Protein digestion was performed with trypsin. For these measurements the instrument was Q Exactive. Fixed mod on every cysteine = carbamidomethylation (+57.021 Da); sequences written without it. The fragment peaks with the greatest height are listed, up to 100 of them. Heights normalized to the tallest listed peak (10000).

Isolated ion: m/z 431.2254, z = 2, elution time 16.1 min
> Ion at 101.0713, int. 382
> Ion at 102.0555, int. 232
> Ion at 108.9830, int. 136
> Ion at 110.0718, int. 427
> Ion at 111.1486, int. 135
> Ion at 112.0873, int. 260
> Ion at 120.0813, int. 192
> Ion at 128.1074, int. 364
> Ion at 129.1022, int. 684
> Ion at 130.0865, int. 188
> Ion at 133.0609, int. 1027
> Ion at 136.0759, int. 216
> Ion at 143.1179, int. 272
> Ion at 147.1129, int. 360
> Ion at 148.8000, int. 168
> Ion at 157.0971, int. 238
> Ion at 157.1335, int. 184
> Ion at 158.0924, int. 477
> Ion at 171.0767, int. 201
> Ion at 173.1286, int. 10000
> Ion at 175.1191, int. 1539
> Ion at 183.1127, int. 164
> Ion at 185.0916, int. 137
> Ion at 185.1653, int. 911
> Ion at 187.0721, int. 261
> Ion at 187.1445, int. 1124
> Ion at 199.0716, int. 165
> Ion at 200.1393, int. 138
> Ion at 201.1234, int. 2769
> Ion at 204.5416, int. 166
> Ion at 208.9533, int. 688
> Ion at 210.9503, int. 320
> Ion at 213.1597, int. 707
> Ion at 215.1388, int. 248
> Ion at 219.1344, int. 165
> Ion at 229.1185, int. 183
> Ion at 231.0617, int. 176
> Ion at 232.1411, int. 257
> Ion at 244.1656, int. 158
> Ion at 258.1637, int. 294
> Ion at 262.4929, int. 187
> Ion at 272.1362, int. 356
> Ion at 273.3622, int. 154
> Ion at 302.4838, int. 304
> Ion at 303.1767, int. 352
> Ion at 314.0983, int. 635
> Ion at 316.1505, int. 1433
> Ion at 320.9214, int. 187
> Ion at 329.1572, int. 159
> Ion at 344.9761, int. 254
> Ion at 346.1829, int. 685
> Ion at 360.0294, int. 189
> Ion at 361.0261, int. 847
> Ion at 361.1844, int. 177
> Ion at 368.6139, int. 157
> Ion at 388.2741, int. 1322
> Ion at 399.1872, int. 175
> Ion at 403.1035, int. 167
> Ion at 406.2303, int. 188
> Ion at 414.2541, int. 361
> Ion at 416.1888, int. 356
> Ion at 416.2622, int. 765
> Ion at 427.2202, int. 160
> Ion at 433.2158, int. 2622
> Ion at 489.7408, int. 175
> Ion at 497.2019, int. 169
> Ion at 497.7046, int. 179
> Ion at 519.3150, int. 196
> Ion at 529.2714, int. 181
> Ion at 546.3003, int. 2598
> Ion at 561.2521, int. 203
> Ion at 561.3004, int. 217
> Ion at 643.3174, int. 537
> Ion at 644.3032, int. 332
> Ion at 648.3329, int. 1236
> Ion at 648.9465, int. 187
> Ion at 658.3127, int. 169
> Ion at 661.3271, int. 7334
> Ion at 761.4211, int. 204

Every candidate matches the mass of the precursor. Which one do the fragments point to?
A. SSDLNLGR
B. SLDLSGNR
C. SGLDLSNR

(B)

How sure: 0.99
Interpreted peaks:
* 175.1191 = y1
* 346.1829 = y3
* 433.2158 = y4
* 546.3003 = y5
* 661.3271 = y6
* 201.1234 = b2
* 316.1505 = b3
* 158.0924 = y1-NH3
* 272.1362 = y2-NH3
* 329.1572 = y3-NH3
* 416.1888 = y4-NH3
* 529.2714 = y5-NH3
* 643.3174 = y6-H2O
* 644.3032 = y6-NH3
* 183.1127 = b2-H2O
* 173.1286 = a2
* 229.1185 = internal LD
* 112.0873 = immonium R-NH3